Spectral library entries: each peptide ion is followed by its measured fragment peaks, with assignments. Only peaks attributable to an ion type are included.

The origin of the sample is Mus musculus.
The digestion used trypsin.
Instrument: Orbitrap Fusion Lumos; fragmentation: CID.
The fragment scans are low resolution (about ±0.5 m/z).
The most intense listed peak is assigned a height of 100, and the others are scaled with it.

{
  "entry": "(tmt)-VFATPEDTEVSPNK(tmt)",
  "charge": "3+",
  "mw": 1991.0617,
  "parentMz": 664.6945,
  "mz_values": [294.4, 337.9, 376.4, 387.5, 490.4, 537.1, 545.8, 547.5, 587.5, 588.5, 601.4, 610.4, 648.5, 649.5, 674.5, 675.5, 694.7, 703.7, 773.5, 774.5, 874.5, 989.6, 990.5, 1219.7, 1318.7, 1405.8, 1406.8],
  "intensity_values": [29, 16, 7, 4, 11, 30, 13, 5, 100, 36, 63, 32, 27, 13, 62, 27, 10, 97, 28, 14, 4, 7, 4, 9, 5, 7, 7],
  "assignment": ["y3++", "y4++", "y1", "y5++", "y2", "b8-H2O++", "b8++", "b3", "y3", "y3 isotope", "b9-H2O++", "b9++", "b4", "b4 isotope", "y4", "y4 isotope", "b11-H2O++", "b11++", "y5", "y5 isotope", "b6", "b7", "b7 isotope", "b9", "b10", "b11", "b11 isotope"]
}
Reliability: 99%

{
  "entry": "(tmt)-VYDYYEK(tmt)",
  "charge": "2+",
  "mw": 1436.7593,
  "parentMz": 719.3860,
  "mz_values": [329.2, 376.3, 505.5, 607.4, 668.4, 710.5, 831.5, 946.5, 1062.5, 1109.6],
  "intensity_values": [27, 23, 12, 100, 16, 60, 98, 16, 19, 59],
  "assignment": ["b1", "y1", "y2", "b3", "y3", "p-H2O++", "y4", "y5", "b6", "y6"]
}
Reliability: 99%

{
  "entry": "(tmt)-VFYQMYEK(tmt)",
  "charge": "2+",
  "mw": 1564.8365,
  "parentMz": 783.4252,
  "mz_values": [329.3, 376.2, 476.4, 505.3, 639.4, 668.3, 767.5, 774.7, 799.5, 898.5, 927.6, 1061.6, 1090.6, 1190.6, 1237.7],
  "intensity_values": [25, 37, 32, 18, 23, 48, 50, 46, 32, 29, 32, 20, 47, 35, 100],
  "assignment": ["b1", "y1", "b2", "y2", "b3", "y3", "b4", "p-H2O++", "y4", "b5", "y5", "b6", "y6", "b7", "y7"]
}
Reliability: 99%

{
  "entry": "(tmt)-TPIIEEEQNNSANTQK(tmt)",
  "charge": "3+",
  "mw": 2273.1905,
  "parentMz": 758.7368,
  "mz_values": [376.3, 504.4, 541.4, 605.4, 606.4, 642.5, 654.5, 699.6, 701.5, 719.5, 720.6, 734.2, 743.2, 769.6, 783.5, 790.5, 885.9, 912.6, 1041.6],
  "intensity_values": [77, 84, 27, 64, 23, 29, 42, 88, 30, 76, 45, 59, 100, 29, 61, 41, 51, 32, 35],
  "assignment": ["y1", "y2", "b3", "y3", "y3 isotope", "b9++", "b4", "b10++", "y4-H2O", "y4", "y4 isotope", "b11-H2O++", "b11++", "b12-H2O++", "b5", "y5", "b14++", "b6", "b7"]
}
Reliability: 99%